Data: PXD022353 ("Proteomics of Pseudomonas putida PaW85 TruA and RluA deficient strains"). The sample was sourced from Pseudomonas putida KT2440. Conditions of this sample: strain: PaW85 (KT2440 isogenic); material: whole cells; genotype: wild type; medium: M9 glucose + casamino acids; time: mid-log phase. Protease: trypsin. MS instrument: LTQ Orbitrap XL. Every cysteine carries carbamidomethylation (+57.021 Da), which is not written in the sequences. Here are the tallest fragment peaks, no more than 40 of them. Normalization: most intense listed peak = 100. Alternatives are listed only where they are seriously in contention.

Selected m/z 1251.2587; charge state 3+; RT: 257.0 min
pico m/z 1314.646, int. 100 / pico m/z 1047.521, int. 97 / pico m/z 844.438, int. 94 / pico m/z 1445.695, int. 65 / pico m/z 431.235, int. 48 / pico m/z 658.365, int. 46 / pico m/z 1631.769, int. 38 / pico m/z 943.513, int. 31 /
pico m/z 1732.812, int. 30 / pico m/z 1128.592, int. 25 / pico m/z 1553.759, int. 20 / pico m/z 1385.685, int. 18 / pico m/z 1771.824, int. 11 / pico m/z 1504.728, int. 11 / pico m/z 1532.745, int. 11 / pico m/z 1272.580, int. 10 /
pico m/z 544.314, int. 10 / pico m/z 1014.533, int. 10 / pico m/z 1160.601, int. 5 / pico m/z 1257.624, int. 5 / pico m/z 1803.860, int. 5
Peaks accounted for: {"431.235": "y(4)", "544.314": "y(5) +L", "658.365": "y(6) +N", "844.438": "y(7) +W", "943.513": "y(8) +V", "1014.533": "y(9) +A", "1128.592": "y(10) +N", "1257.624": "y(11) +E", "1314.646": "y(12) +G", "1445.695": "y(13) +M", "1631.769": "y(14) +W", "1732.812": "y(15) +T", "1803.860": "y(16) +A", "1272.580": "b(11)", "1385.685": "b(12) +L", "1532.745": "b(13) +F"}
Candidate sequences:
1) IVDPEDRNTTMLFGDAATATWMGENAVWNLGQAR with an M+1 precursor: fairly confident, 90%
Matched intensity: 79%
Observed mass: 3750.754 Da (M+1 peak)
Stretches of unproven order: I1-M11, G14-T18, G31-R34